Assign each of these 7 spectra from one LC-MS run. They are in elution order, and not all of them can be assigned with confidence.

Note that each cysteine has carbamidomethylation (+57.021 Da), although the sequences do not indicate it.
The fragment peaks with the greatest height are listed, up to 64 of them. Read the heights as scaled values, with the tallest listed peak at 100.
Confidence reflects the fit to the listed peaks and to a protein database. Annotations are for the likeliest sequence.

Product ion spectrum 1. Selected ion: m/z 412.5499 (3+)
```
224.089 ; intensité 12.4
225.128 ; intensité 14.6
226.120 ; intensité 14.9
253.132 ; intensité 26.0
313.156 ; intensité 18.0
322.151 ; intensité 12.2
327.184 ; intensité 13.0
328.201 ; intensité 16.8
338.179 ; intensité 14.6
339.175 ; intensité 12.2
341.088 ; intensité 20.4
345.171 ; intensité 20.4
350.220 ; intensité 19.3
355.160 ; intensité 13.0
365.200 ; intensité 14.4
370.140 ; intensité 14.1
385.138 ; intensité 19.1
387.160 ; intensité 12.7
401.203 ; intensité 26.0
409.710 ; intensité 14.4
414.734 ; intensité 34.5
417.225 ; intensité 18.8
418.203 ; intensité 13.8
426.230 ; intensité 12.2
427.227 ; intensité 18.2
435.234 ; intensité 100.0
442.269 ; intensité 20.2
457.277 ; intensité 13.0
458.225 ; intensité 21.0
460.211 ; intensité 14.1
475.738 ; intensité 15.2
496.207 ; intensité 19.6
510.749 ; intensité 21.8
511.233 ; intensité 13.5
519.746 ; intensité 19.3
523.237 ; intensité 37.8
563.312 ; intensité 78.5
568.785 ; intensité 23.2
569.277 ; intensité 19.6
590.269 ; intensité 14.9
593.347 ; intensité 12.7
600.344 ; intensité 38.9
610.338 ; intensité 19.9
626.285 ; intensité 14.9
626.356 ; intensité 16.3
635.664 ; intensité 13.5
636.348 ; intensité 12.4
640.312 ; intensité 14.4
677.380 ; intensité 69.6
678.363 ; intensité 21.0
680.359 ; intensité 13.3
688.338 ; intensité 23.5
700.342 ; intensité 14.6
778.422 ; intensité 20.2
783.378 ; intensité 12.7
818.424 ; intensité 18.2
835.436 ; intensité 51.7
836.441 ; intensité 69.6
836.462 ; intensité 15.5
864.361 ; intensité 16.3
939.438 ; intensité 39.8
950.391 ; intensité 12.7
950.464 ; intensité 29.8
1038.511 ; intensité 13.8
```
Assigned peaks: y2 338.18, y3 435.23, y5 677.38, y6 778.42, y7 835.44, y8 950.46, y8²⁺ 475.74, y10²⁺ 568.79, b4 401.20, b5 458.23, y3-H2O 417.23, y3-NH3 418.20, y7-NH3 818.42, y7-NH3²⁺ 409.71, y9-NH3²⁺ 510.75
Plausible peptides:
* VVSDGTNKPYR [0.99]
Theoretical neutral mass: 1234.6306 Da; Matched intensity: 32%; Organism: Caulobacter vibrioides

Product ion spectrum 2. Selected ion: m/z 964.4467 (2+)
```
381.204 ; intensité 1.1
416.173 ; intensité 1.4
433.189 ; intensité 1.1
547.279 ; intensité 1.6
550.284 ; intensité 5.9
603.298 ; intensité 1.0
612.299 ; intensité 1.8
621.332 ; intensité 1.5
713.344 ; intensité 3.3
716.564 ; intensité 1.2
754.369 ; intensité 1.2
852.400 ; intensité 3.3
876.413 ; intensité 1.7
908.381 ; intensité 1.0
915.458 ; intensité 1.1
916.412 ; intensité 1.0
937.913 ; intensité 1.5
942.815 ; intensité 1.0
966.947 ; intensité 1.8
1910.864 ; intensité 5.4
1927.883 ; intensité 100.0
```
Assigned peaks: y16²⁺ 852.40, b4 433.19, b6 603.30, b14²⁺ 754.37, prec 1927.88
Plausible peptides:
* SHHALGANSFIEDKDTGE [0.60]
* another sequence or form [0.40]

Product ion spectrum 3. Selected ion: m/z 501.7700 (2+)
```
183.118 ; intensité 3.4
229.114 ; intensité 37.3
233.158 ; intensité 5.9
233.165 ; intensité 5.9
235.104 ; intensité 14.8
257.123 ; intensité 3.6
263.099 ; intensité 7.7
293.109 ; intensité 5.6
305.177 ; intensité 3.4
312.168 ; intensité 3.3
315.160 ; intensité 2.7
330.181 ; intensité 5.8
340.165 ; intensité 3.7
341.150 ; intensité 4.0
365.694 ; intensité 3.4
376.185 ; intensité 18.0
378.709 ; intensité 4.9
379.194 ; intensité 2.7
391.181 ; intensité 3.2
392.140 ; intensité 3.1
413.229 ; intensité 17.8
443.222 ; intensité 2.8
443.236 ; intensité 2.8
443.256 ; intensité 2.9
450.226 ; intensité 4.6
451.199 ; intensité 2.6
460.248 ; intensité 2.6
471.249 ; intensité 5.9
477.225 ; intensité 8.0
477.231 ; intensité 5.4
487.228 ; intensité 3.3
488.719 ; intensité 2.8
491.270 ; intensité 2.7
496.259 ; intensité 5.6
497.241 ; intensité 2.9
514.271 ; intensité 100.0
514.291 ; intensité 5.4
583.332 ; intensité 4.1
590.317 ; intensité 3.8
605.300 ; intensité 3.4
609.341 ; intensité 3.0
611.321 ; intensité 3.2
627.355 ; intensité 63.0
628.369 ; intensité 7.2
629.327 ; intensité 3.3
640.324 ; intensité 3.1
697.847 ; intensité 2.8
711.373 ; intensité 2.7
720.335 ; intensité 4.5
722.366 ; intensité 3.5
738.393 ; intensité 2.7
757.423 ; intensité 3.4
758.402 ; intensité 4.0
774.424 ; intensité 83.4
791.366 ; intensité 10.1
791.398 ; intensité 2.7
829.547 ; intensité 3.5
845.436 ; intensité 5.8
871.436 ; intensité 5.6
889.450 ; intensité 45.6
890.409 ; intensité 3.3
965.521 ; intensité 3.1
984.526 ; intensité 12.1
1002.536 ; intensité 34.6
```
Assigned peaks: y3 413.23, y4 514.27, y5 627.36, y6 774.42, y7 889.45, b3 376.19, b5 590.32, y4-H2O 496.26, y4-NH3 497.24, y5-H2O 609.34, y5-H2O²⁺ 305.18, y6-H2O²⁺ 378.71, y7-H2O 871.44, prec 1002.54, int(DFLT) 477.23
Plausible peptides:
* LDFLTTHR [0.99]
Theoretical neutral mass: 1001.5294 Da; Matched intensity: 61%; Organism: Caulobacter vibrioides

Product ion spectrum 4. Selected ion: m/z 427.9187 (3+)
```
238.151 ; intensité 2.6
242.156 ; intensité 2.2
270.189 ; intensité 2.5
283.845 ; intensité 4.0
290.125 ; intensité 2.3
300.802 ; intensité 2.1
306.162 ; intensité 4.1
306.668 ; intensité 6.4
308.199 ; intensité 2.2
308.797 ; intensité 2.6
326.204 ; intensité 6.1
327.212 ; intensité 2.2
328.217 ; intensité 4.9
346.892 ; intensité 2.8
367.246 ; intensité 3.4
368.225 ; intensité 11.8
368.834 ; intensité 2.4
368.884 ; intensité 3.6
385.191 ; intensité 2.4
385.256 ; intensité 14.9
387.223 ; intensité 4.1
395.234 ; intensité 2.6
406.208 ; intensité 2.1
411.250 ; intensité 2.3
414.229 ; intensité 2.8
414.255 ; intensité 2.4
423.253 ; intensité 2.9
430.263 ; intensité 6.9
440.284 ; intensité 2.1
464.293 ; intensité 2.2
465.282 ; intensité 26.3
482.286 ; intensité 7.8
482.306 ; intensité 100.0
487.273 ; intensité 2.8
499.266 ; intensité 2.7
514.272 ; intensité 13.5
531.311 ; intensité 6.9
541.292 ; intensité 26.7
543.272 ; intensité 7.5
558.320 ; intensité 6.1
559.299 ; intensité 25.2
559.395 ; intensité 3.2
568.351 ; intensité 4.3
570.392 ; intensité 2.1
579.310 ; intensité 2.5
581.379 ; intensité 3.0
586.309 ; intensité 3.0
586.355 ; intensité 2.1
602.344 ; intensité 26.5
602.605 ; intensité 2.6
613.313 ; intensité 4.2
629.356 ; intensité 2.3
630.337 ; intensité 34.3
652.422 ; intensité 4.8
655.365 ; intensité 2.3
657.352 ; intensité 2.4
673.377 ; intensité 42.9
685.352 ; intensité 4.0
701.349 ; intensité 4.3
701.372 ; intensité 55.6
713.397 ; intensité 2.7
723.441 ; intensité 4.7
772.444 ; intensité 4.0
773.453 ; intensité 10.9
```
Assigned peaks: y3 385.26, y4 482.31, y5 581.38, y6 652.42, y7 723.44, b2 270.19, b3 327.21, b5 559.30, b6 630.34, b7 701.37, y3-H2O 367.25, y3-NH3 368.23, y4-H2O 464.29, y4-NH3 465.28, b5-H2O 541.29, b6-NH3 613.31, b6-H2O²⁺ 306.67, a6 602.34, a7 673.38
Plausible peptides:
* RLGMTAAVPPLR [0.99]
Theoretical neutral mass: 1280.7387 Da; Matched intensity: 70%; Organism: Caulobacter vibrioides

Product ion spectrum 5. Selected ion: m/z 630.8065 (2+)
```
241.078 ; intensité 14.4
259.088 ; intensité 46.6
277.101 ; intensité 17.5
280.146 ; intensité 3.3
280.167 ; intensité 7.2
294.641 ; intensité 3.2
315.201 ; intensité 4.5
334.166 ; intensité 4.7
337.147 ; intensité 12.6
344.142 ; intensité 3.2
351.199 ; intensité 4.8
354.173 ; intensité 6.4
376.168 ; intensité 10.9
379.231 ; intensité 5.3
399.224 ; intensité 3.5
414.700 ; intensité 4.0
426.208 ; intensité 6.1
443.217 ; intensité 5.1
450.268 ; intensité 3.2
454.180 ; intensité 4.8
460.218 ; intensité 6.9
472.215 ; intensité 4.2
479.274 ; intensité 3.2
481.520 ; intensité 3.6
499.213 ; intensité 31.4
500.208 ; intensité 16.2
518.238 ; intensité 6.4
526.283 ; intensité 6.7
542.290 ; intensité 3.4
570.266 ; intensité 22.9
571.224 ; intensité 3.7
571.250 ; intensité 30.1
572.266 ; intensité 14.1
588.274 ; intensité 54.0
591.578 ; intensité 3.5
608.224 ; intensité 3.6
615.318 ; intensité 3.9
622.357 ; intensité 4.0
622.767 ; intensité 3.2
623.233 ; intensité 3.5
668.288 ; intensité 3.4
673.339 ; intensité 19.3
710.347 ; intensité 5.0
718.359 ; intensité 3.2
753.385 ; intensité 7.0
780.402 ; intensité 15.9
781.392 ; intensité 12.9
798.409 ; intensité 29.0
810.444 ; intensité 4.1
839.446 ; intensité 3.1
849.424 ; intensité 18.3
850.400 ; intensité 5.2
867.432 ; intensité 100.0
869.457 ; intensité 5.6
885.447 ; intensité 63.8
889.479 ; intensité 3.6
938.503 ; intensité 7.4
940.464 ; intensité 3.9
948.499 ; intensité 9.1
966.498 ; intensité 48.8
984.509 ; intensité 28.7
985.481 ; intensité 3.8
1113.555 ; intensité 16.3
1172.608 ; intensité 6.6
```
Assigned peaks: y2 277.10, y3 376.17, y6 673.34, b3 354.17, b5 588.27, b7 798.41, b8 885.45, b9 984.51, b10 1113.56, y2-H2O 259.09, b3-NH3 337.15, b4-NH3 500.21, b5-H2O 570.27, b5-NH3 571.25, b6-NH3 668.29, b7-H2O 780.40, b7-NH3 781.39, b8-H2O 867.43, b9-H2O 966.50, int(PQYA) 460.22, int(PLSVE) 526.28
Plausible peptides:
* QPQYAPLSVEE [0.99]
Theoretical neutral mass: 1259.6034 Da; Matched intensity: 69%; Organism: Caulobacter vibrioides

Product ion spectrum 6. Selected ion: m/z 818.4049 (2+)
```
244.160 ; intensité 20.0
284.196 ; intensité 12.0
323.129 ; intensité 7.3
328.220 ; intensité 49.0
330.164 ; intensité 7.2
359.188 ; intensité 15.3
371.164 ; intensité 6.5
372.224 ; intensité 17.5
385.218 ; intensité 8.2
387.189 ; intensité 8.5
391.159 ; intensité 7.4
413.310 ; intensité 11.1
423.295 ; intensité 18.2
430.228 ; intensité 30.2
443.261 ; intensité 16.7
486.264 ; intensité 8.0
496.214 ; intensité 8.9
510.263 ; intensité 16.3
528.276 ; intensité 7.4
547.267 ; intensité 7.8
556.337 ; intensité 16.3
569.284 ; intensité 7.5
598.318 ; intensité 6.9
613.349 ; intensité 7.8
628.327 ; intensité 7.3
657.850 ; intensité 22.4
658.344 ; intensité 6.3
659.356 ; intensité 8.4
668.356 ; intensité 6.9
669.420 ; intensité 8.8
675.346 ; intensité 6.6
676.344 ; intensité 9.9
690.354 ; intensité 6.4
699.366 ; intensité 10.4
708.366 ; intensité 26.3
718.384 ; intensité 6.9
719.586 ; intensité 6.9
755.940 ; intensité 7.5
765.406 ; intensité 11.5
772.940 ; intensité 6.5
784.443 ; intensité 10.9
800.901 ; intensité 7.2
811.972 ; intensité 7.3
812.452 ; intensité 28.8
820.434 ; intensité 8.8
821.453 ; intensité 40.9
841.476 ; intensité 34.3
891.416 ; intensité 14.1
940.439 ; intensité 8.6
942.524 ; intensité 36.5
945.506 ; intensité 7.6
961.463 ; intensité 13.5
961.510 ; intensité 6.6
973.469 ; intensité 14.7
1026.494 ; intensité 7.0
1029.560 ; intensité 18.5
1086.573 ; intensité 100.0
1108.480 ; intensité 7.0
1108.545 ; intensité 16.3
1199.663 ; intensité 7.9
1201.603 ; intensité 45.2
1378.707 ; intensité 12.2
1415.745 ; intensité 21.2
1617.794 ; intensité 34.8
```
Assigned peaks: y3 359.19, y4 430.23, y9 961.46, y10 1108.55, y13²⁺ 690.35, b6 528.28, b7 675.35, b9 891.42, b6-H2O 510.26
Plausible peptides:
* GQATGLFSQ[+0.9840]AMIAPDK [0.75]
* another sequence or form [0.25]

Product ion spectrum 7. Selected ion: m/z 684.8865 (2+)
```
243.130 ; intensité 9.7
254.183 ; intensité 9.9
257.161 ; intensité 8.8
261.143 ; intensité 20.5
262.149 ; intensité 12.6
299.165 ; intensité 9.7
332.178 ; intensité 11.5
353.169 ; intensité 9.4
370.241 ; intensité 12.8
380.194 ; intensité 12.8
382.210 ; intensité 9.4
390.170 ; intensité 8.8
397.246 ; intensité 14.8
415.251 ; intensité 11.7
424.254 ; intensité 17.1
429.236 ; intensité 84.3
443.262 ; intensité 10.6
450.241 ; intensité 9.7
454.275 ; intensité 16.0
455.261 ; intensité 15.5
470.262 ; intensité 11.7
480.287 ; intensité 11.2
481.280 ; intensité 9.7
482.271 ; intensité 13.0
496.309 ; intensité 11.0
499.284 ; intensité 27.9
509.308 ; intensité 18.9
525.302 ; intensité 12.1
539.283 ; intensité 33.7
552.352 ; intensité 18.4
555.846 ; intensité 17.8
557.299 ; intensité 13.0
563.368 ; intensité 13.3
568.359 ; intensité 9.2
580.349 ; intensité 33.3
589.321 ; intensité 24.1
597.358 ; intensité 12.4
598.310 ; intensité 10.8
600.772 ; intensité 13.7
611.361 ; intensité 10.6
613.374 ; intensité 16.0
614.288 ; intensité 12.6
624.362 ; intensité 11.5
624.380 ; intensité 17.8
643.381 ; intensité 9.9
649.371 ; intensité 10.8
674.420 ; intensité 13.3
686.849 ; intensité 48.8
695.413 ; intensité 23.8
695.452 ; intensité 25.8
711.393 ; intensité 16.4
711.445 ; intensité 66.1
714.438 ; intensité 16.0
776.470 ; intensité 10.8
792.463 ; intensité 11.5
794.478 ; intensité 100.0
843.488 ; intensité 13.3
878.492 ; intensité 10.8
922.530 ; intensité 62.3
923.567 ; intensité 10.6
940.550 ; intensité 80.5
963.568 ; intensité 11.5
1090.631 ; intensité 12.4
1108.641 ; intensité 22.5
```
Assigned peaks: y2 261.14, y3 332.18, y4 429.24, y5 557.30, b6 499.28, b8 711.45, b10 940.55, b12 1108.64, y2-H2O 243.13, y5-H2O 539.28, b6-H2O 481.28, b7-H2O 580.35, b9-H2O 794.48, b10-H2O 922.53, b12-H2O 1090.63
Plausible peptides:
* VGAAVTVLTQPAIE [0.90]
Theoretical neutral mass: 1367.7660 Da; Matched intensity: 46%; Organism: Caulobacter vibrioides

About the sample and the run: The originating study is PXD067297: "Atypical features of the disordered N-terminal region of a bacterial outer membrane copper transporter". The sample is from Caulobacter vibrioides NA1000. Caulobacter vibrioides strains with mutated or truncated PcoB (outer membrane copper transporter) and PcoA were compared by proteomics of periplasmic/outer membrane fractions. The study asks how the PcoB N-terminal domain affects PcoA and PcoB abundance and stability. The sample: strain: NA1000; medium: PYE. Digestion protease: trypsin. For these measurements the instrument was timsTOF Pro.